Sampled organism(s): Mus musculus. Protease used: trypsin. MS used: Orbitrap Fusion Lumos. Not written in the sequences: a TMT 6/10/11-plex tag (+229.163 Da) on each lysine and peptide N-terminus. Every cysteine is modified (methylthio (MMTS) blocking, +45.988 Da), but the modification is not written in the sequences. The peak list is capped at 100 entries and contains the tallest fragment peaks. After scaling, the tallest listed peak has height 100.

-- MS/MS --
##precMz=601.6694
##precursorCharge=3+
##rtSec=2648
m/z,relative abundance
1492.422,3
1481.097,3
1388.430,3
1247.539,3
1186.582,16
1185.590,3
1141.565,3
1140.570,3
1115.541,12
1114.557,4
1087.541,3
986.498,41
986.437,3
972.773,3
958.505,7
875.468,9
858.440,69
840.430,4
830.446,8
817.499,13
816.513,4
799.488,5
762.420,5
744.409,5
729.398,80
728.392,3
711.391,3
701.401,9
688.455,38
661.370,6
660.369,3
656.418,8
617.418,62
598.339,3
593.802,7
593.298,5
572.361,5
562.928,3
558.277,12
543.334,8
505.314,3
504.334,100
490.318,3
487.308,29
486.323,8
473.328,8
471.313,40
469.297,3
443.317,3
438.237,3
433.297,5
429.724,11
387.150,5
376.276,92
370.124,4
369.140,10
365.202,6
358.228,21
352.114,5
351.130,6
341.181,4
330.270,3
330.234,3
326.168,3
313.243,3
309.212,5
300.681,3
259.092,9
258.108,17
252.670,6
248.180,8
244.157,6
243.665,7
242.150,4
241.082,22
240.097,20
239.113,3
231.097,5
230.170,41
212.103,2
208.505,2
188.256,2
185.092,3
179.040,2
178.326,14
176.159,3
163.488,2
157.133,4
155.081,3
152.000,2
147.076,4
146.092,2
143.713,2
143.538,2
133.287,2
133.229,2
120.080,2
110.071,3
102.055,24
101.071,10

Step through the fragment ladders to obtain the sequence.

The precursor sits at m/z 601.6694 with charge 3+, so the neutral mass is 1801.986 Da.

The y-ion series, read from the C-terminus, with a start of 19.018 (water plus a proton):
y1 376.276: +357.258 = K(+229.16)
y2 504.334: +128.058 = Q
y3 617.418: +113.084 = L/I
y4 688.455: +71.037 = A
y5 817.499: +129.044 = tentatively E
From: last y ion; to: whole peptide (MH+); difference: 985.49 = unidentified residues

b fragments, read from the N-terminus, starting with one proton (1.007):
b1 358.228: +357.221 = Q with the terminal +229.16
b2 471.313: +113.085 = L/I
b4 729.398: +258.085 = tentatively E + E
b5 858.440: +129.042 = E
b6 986.498: +128.058 = Q
b7 1115.541: +129.043 = tentatively E
b8 1186.582: +71.041 = A
Spacing between the final b ion and MH+ minus water: 598.40 = unidentified residues

Together the steps give QL{258.085}EQ{129.043}ALQK, with each open stretch written as its mass. L is written for L/I.

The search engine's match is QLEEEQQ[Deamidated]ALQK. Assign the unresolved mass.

EE weighs 258.085, for the gap of 258.085.
Q[Deamidated] weighs 129.043, for the gap of 129.043.
Whole peptide: calculated 1801.983 Da, measured 1801.986.

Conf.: 0.90
Also possible: QLEEEQQALQK picked at isotope +1	0.05
Interpreted peaks (best match): 504.334 (y2), 376.276 (y1), 729.398 (b4), 858.440 (b5), 617.418 (y3), 986.498 (b6), 230.170 (tag ion), 471.313 (b2), 688.455 (y4), 487.308 (y2-NH3), 102.055 (imm E), 241.082 (int EE-H2O), 358.228 (b1), 240.097 (int EQ-H2O), 258.108 (int EQ), 1186.582 (b8), 817.499 (y5), 1115.541 (b7), 101.071 (imm Q), 369.140 (int EEQ-H2O), 701.401 (a4), 259.092 (int EE), 830.446 (a5), 486.323 (y2-H2O), 958.505 (a6), 252.670 (y2(2+)), 244.157 (y2-NH3(2+)), 387.150 (int EEQ), 572.361 (a3), 231.097 (int EE-CO), 309.212 (y3(2+)), 242.150 (int LQ), 840.430 (b5-H2O), 443.317 (a2), 1087.541 (a7), 711.391 (b4-H2O), 330.234 (a1)